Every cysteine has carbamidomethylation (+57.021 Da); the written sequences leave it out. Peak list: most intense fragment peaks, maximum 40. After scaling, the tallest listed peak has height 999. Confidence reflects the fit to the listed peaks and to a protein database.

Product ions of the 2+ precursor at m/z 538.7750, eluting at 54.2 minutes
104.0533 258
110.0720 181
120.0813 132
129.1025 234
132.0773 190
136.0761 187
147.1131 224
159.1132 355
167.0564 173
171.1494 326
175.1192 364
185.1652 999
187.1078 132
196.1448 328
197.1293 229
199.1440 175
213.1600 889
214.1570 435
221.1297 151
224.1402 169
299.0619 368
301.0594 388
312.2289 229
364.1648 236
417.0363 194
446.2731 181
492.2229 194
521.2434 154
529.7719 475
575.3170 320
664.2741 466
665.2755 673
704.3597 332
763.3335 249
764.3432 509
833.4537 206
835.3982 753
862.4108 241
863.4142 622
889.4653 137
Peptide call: QIMEEAVTR
P(correct): 99%
Monoisotopic mass: 1075.5332 Da
Fragment matches:
immonium M: 104.05
y1: 175.12
a2: 214.16
b2-H2O: 224.14
y4: 446.27
p-H2O^2: 529.77
y5: 575.32
y6: 704.36
y7: 835.40
Probable co-eluting peptide: LVVVGDGACGK/2 at m/z 537.79, with y1 147.11, b2 213.16, b3 312.23, y3 364.16, y5 492.22, y7 664.27, y9 862.41

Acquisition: Source species: Homo sapiens. Conditions of this sample: material: brain tissue; clinical group: idiopathic Parkinson's disease. The digesting enzyme was trypsin. Fragment spectra were generated by HCD and measured on Q Exactive HF.